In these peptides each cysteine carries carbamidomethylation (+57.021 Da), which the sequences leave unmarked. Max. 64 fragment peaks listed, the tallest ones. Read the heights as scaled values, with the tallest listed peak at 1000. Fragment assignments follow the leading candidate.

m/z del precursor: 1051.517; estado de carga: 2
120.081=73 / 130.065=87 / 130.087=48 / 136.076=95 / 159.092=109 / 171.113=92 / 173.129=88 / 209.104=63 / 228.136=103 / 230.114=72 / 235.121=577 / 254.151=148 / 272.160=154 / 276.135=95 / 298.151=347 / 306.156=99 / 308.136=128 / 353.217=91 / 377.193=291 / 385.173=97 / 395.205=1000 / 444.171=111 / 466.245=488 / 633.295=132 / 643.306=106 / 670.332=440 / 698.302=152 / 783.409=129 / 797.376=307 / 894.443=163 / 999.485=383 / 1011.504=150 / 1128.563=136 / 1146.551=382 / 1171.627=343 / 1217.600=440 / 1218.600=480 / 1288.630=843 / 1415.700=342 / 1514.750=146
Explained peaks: {"y(3) +HAA": 298.15, "y(4) +P": 395.21, "y(5) +A": 466.25, "y(7) +GF": 670.33, "y(8) +L": 783.41, "y(10) +SE": 999.49, "y(11) +F": 1146.55, "y(12) +A": 1217.60, "y(13) +A": 1288.63, "b(2) +GL": 171.11, "b(3) +T": 272.16, "y(4)-H2O": 377.19, "y(9)-H2O": 894.44, "y(11)-H2O": 1128.56, "b(3)-H2O": 254.15, "b(4)-H2O": 353.22, "b(7)-NH3": 698.30, "b(8)-NH3": 797.38, "int. HA": 209.10, "int. PH": 235.12, "int. GFA": 276.14, "int. APH": 306.16, "int. VDDN": 444.17, "immonium F": 120.08, "y(12) 13C": 1218.60}
Match: GLTVDDNVAAFSELGFAPHAA, 99%
Mods: none
Elemental formula: C94H140N24O31
Matched intensity: 79%
Neutral mass: 2101.019 Da
Peptide ends: one end was not made by the enzyme
Stretches of unproven order: G1-L2, V4-V8, S12-E13, G15-F16, H19-A21

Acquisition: Cleavage enzyme: trypsin. Note that the data were acquired on Q Exactive with HCD fragmentation.